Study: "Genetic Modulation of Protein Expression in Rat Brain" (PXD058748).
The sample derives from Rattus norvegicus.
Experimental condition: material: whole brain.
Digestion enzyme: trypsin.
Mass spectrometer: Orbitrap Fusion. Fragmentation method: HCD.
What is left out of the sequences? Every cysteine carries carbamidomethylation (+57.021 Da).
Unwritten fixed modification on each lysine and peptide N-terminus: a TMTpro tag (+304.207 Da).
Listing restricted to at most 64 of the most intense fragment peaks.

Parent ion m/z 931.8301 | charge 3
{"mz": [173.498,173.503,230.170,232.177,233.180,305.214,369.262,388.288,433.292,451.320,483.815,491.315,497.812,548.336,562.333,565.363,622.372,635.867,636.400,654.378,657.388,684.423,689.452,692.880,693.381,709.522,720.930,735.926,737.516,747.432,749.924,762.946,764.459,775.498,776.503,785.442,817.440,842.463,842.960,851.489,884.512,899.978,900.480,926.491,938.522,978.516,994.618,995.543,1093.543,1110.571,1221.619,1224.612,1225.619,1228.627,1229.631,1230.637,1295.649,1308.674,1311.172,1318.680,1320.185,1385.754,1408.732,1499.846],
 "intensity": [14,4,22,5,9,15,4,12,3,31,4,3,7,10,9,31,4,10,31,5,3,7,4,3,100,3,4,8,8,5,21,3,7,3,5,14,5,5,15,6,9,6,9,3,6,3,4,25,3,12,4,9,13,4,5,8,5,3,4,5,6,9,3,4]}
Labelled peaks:
- 451.32: y1 +K
- 565.36: y2 +N
- 636.40: y3 +A
- 764.46: y4 +Q
- 851.49: y5 +S
- 938.52: y6 +S
- 995.54: y7 +G
- 737.52: b1 +K
- 369.26: b1^2+
- 433.29: b2^2+ +Q
- 994.62: b3 +E
- 497.81: b3^2+
- 562.33: b4^2+ +E
- 635.87: b5^2+ +F
- 1385.75: b6 +D
- 693.38: b6^2+
- 749.92: b7^2+ +I
- 785.44: b8^2+ +A
- 842.46: b9^2+ +N
- 548.34: y2-17
- 747.43: y4-17
- 978.52: y7-17
- 709.52: a1
- 305.21: intact tag
- 842.96: b9^2+ isotope
Peptide call: KQEEFDIANNGSSQANK picked at isotope +1 (very likely, 90%)
Modified residues: only the fixed ones | Elemental formula: C101[13C]21H197N27[15N]6O40 | Monoisotopic mass: 2791.4922 Da | Backbone bonds with an ion: 16 of 16